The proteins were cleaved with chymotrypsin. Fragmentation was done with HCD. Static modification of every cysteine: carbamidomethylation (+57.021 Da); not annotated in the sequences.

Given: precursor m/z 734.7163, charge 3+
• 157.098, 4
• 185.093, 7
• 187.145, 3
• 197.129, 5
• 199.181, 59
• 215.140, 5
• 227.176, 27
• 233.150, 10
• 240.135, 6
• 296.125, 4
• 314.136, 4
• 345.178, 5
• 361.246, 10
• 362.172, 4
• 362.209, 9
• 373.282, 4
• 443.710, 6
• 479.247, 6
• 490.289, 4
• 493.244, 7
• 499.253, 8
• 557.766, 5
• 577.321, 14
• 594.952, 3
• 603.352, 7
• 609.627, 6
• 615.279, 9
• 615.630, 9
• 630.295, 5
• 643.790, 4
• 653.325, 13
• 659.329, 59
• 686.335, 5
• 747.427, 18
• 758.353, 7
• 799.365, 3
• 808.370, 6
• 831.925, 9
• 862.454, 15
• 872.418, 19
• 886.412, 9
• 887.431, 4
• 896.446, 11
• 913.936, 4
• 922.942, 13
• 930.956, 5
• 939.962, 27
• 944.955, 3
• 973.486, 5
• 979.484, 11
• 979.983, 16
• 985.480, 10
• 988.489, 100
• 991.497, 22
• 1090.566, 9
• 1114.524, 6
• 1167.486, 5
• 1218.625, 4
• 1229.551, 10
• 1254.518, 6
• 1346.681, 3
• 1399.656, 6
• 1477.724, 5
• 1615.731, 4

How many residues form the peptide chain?
Its length is 20 residues.

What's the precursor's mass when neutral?
2201.127 Da, the result of (m/z minus 1.00728) times 3.

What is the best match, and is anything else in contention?
ILPSEGKMQQVEN(+0.98)GLSEKTL
Confidence: secure

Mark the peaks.
988.489 [y18(2+)] | 659.329 [y18(3+)] | 199.181 [a2] | 939.962 [y17(2+)] | 227.176 [b2] | 991.497 [y9] | 747.427 [y7] | 979.983 [y18-17(2+)] | 862.454 [y8] | 577.321 [y5] | 896.446 [y16(2+)] | 979.484 [y18-18(2+)] | 233.150 [y2] | 361.246 [y3] | 1090.566 [y10] | 831.925 [y15(2+)] | 499.253 [internal PSEGK] | 185.093 [internal PS] | 1477.724 [y13] | 345.178 [internal SEK] | 930.956 [y17-18(2+)] | 215.140 [y2-18] | 630.295 [internal PSEGKM] | 973.486 [y9-18] | 157.098 [internal PS-28] | 490.289 [y4] | 1218.625 [y11] | 314.136 [internal PSE] | 296.125 [internal PSE-18] | 1346.681 [y12]